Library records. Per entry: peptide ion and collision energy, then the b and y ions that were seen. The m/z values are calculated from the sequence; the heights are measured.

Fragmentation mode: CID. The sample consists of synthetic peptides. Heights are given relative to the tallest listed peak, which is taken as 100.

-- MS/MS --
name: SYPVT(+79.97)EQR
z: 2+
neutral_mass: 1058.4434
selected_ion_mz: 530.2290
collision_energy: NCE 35
- 251.103 | 7 b2
- 303.178 | 2 y2
- 356.655 | 7 y5(2+)
- 405.181 | 100 y6(2+)
- 432.220 | 1 y3
- 613.234 | 2 y4
- 712.303 | 1 y5
- 809.355 | 24 y6

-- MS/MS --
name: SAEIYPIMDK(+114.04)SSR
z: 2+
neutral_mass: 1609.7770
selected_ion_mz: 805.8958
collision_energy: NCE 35
- 288.119 | 7 b3
- 349.183 | 2 y3
- 401.203 | 9 b4
- 524.266 | 10 y8(2+)
- 564.266 | 12 b5
- 591.321 | 5 y4
- 605.798 | 18 y9(2+)
- 661.319 | 1 b6
- 662.340 | 5 y10(2+)
- 706.348 | 7 y5
- 726.861 | 6 y11(2+)
- 762.380 | 1 y12(2+)
- 774.403 | 3 b7
- 837.388 | 8 y6
- 905.444 | 2 b8
- 950.472 | 3 y7
- 1020.471 | 1 b9
- 1047.525 | 100 y8
- 1210.589 | 27 y9
- 1323.673 | 2 y10

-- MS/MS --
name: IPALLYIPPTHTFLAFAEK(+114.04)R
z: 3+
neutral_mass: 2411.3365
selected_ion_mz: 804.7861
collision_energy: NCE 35
- 273.653 | 1 y3(2+)
- 282.181 | 15 b3
- 382.706 | 2 y5(2+)
- 395.265 | 22 b4
- 417.257 | 13 y2
- 418.225 | 3 y6(2+)
- 474.767 | 3 y7(2+)
- 508.349 | 15 b5
- 546.299 | 14 y3
- 548.301 | 4 y8(2+)
- 598.825 | 9 y9(2+)
- 608.858 | 6 b11(2+)
- 617.337 | 22 y4
- 659.382 | 12 b12(2+)
- 667.354 | 6 y10(2+)
- 671.413 | 39 b6
- 717.878 | 13 y11(2+)
- 732.916 | 22 b13(2+)
- 764.405 | 31 y5
- 766.404 | 22 y12(2+)
- 784.497 | 80 b7
- 789.458 | 16 b14(2+)
- 814.931 | 100 y13(2+)
- 824.977 | 5 b15(2+)
- 835.442 | 28 y6
- 871.473 | 30 y14(2+)
- 881.549 | 6 b8
- 898.511 | 8 b16(2+)
- 934.029 | 6 b17(2+)
- 948.526 | 22 y7
- 953.005 | 86 y15(2+)
- 978.602 | 10 b9
- 998.551 | 11 b18(2+)
- 1009.547 | 53 y16(2+)
- 1066.089 | 10 y17(2+)
- 1079.650 | 4 b10
- 1095.595 | 14 y8
- 1101.607 | 23 y18(2+)
- 1119.620 | 10 b19(2+)
- 1150.134 | 9 y19(2+)
- 1196.642 | 10 y9
- 1216.709 | 2 b11
- 1333.701 | 2 y10
- 1434.749 | 2 y11
- 1531.802 | 1 y12
- 1628.854 | 3 y13

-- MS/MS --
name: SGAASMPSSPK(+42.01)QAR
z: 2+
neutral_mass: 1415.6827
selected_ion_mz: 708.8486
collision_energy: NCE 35
- 287.135 | 1 b4
- 374.215 | 2 y3
- 456.749 | 3 y8(2+)
- 505.208 | 14 b6
- 522.269 | 2 y9(2+)
- 601.303 | 2 y11(2+)
- 641.373 | 7 y5
- 728.405 | 3 y6
- 776.324 | 2 b9
- 815.437 | 2 y7
- 912.490 | 100 y8
- 1043.530 | 8 y9
- 1130.562 | 4 y10

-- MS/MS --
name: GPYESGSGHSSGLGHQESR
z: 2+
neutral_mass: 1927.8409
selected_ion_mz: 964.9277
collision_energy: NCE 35
- 318.145 | 3 b3
- 391.194 | 8 y3
- 447.187 | 1 b4
- 519.252 | 22 y4
- 597.784 | 1 y11(2+)
- 626.295 | 1 y12(2+)
- 656.311 | 28 y5
- 669.811 | 3 y13(2+)
- 678.273 | 1 b7
- 698.322 | 11 y14(2+)
- 713.333 | 62 y6
- 735.294 | 1 b8
- 741.838 | 46 y15(2+)
- 769.835 | 5 b16(2+)
- 806.359 | 21 y16(2+)
- 826.417 | 17 y7
- 872.353 | 47 b9
- 877.872 | 5 b18(2+)
- 883.438 | 49 y8
- 887.891 | 25 y17(2+)
- 936.417 | 14 y18(2+)
- 970.470 | 25 y9
- 1046.417 | 12 b11
- 1057.502 | 100 y10
- 1103.439 | 9 b12
- 1194.561 | 30 y11
- 1216.523 | 38 b13
- 1251.583 | 38 y12
- 1273.544 | 14 b14
- 1338.615 | 16 y13
- 1395.636 | 28 y14
- 1410.603 | 24 b15
- 1482.668 | 20 y15
- 1538.662 | 7 b16
- 1611.711 | 8 y16
- 1667.704 | 20 b17
- 1754.736 | 5 b18
- 1774.774 | 3 y17

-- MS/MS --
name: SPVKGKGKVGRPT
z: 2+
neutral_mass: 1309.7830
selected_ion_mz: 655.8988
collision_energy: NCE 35
- 217.118 | 4 y2
- 284.160 | 14 b3
- 299.190 | 1 b6(2+)
- 373.219 | 2 y3
- 412.255 | 16 b4
- 421.764 | 1 y8(2+)
- 430.241 | 17 y4
- 441.282 | 2 b9(2+)
- 450.275 | 8 y9(2+)
- 469.277 | 10 b5
- 469.793 | 3 b10(2+)
- 514.322 | 60 y10(2+)
- 529.309 | 19 y5
- 547.843 | 47 b11(2+)
- 563.856 | 28 y11(2+)
- 596.370 | 15 b12(2+)
- 597.372 | 28 b6
- 612.383 | 10 y12(2+)
- 714.426 | 62 y7
- 782.488 | 4 b8
- 842.521 | 21 y8
- 881.557 | 9 b9
- 899.542 | 100 y9
- 938.578 | 2 b10
- 1027.637 | 20 y10
- 1094.679 | 9 b11
- 1126.705 | 5 y11

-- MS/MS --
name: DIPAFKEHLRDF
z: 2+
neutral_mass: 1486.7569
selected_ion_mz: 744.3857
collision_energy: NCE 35
- 397.208 | 1 b4
- 437.214 | 5 y3
- 472.751 | 1 y7(2+)
- 544.277 | 2 b5
- 546.285 | 8 y8(2+)
- 550.298 | 5 y4
- 581.804 | 2 y9(2+)
- 604.333 | 6 b10(2+)
- 630.330 | 100 y10(2+)
- 661.846 | 20 b11(2+)
- 686.872 | 33 y11(2+)
- 687.357 | 57 y5
- 801.414 | 3 b7
- 816.400 | 14 y6
- 938.473 | 2 b8
- 944.495 | 9 y7
- 1051.557 | 2 b9
- 1091.563 | 6 y8
- 1162.600 | 3 y9
- 1259.653 | 5 y10

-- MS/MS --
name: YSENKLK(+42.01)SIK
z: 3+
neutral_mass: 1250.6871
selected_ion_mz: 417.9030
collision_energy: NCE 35
- 147.113 | 1 y1
- 251.103 | 9 b2
- 315.713 | 3 y5(2+)
- 347.229 | 3 y3
- 380.145 | 2 b3
- 436.782 | 11 y7(2+)
- 501.303 | 49 y8(2+)
- 517.334 | 5 y4
- 544.819 | 100 y9(2+)
- 630.419 | 2 y5
- 735.367 | 1 b6

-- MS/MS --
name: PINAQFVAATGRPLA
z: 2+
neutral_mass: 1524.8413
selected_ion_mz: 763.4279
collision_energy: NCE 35
- 300.192 | 28 y3
- 325.187 | 19 b3
- 396.224 | 17 b4
- 428.256 | 2 y9(2+)
- 456.293 | 16 y4
- 513.314 | 72 y5
- 524.283 | 25 b5
- 565.819 | 2 y11(2+)
- 601.338 | 3 y12(2+)
- 613.836 | 29 b12(2+)
- 614.362 | 100 y6
- 658.359 | 4 y13(2+)
- 662.362 | 15 b13(2+)
- 671.351 | 42 b6
- 685.399 | 91 y7
- 718.904 | 93 b14(2+)
- 756.436 | 44 y8
- 770.420 | 7 b7
- 841.457 | 32 b8
- 855.505 | 81 y9
- 912.494 | 36 b9
- 1002.573 | 93 y10
- 1013.541 | 27 b10
- 1070.563 | 5 b11
- 1130.632 | 45 y11
- 1201.669 | 17 y12
- 1226.664 | 94 b12
- 1315.712 | 36 y13

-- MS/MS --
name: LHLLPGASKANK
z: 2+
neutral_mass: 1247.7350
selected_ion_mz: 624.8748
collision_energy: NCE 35
- 251.150 | 28 b2
- 261.156 | 1 y2
- 332.193 | 1 y3
- 364.234 | 53 b3
- 459.282 | 1 b9(2+)
- 477.318 | 39 b4
- 499.803 | 2 y10(2+)
- 547.320 | 2 y5
- 551.822 | 4 b11(2+)
- 568.333 | 12 y11(2+)
- 574.371 | 5 b5
- 675.378 | 2 y7
- 702.430 | 2 b7
- 772.431 | 100 y8
- 885.515 | 28 y9
- 917.557 | 2 b9
- 988.594 | 2 b10
- 998.599 | 40 y10
- 1102.637 | 2 b11

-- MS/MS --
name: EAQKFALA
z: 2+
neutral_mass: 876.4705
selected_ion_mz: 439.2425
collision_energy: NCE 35
- 201.087 | 8 b2
- 203.139 | 77 y2
- 274.176 | 10 y3
- 329.146 | 33 b3
- 338.177 | 5 b6(2+)
- 339.203 | 15 y6(2+)
- 394.719 | 77 b7(2+)
- 421.245 | 100 y4
- 457.241 | 3 b4
- 549.340 | 51 y5
- 675.346 | 18 b6
- 677.398 | 18 y6
- 788.430 | 18 b7

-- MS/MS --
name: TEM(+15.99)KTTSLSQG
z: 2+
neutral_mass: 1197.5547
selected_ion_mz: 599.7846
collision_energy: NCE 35
- 204.098 | 7 y2
- 231.098 | 9 b2
- 291.130 | 52 y3
- 378.133 | 2 b3
- 404.214 | 7 y4
- 454.723 | 3 b8(2+)
- 484.740 | 15 y9(2+)
- 491.246 | 15 y5
- 498.239 | 2 b9(2+)
- 506.228 | 17 b4
- 549.261 | 6 y10(2+)
- 562.269 | 39 b10(2+)
- 592.294 | 11 y6
- 607.276 | 3 b5
- 693.341 | 6 y7
- 708.323 | 10 b6
- 795.355 | 8 b7
- 821.436 | 15 y8
- 908.439 | 100 b8
- 968.472 | 31 y9
- 995.471 | 18 b9

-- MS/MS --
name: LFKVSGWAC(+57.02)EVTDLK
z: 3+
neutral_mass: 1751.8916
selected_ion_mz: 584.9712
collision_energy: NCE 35
- 260.197 | 17 y2
- 261.160 | 9 b2
- 288.174 | 3 y5(2+)
- 375.224 | 8 y3
- 389.255 | 5 b3
- 409.732 | 7 b7(2+)
- 432.710 | 28 y7(2+)
- 445.250 | 20 b8(2+)
- 468.229 | 24 y8(2+)
- 476.271 | 29 y4
- 488.323 | 5 b4
- 525.266 | 15 b9(2+)
- 561.268 | 4 y9(2+)
- 575.340 | 45 y5
- 632.377 | 4 b6
- 633.295 | 7 y11(2+)
- 639.321 | 12 b11(2+)
- 682.829 | 9 y12(2+)
- 689.845 | 4 b12(2+)
- 704.383 | 40 y6
- 746.877 | 100 y13(2+)
- 803.900 | 12 b14(2+)
- 818.456 | 21 b7
- 820.411 | 20 y14(2+)
- 864.413 | 40 y7
- 889.493 | 21 b8
- 935.450 | 13 y8
- 1049.524 | 3 b9

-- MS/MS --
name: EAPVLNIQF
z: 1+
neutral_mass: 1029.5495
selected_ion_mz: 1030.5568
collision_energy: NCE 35
- 294.145 | 3 y2
- 397.208 | 2 b4
- 407.229 | 5 y3
- 510.292 | 6 b5
- 521.272 | 6 y4
- 624.335 | 10 b6
- 634.356 | 19 y5
- 733.424 | 2 y6
- 737.419 | 77 b7
- 830.477 | 100 y7
- 865.478 | 54 b8